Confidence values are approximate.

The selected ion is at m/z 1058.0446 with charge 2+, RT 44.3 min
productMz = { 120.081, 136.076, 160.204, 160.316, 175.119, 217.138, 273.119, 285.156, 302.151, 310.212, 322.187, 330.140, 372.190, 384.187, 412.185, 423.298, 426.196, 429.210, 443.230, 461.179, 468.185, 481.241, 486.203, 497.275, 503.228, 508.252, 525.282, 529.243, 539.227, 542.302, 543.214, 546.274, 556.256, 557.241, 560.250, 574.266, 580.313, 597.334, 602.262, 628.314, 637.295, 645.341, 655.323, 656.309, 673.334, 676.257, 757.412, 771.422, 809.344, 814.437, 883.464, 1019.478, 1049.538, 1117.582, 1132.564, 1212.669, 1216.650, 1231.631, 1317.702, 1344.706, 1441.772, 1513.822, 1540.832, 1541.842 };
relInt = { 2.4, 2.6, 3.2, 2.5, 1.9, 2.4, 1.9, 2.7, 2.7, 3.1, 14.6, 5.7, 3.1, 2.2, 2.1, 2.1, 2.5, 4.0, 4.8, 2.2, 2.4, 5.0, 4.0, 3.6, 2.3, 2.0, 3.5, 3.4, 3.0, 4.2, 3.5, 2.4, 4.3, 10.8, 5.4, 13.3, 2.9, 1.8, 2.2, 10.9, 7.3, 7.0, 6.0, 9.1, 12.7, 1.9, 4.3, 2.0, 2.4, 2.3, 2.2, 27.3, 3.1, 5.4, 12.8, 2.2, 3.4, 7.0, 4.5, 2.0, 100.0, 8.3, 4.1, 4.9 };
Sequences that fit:
#1 AVEGMNPVTVAEEVSKAVER, high, 90%
PTMs: none; Molecular formula: C89H151N25O32S; Monoisotopic mass: 2114.0678 Da; Intensity explained: 12%; Cleavages seen: 6 of 19
Matched peaks: y1 (175.119), a6 (574.266), b6 (602.262), y14^2+ (757.412), y15^2+ (814.437), prec-17^2+ (1049.538), y10 (1117.582), y11 (1216.650), y12 (1317.702), y14 (1513.822)

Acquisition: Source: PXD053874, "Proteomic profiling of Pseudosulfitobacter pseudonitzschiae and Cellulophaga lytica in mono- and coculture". The study covers Cellulophaga lytica and Pseudosulfitobacter pseudonitzschiae. The sample: material: cells from agar colonies; medium: RMAR agar (1.2% agar). enzyme=trypsin. Spectra from Orbitrap Exploris 480, fragmentation method HCD.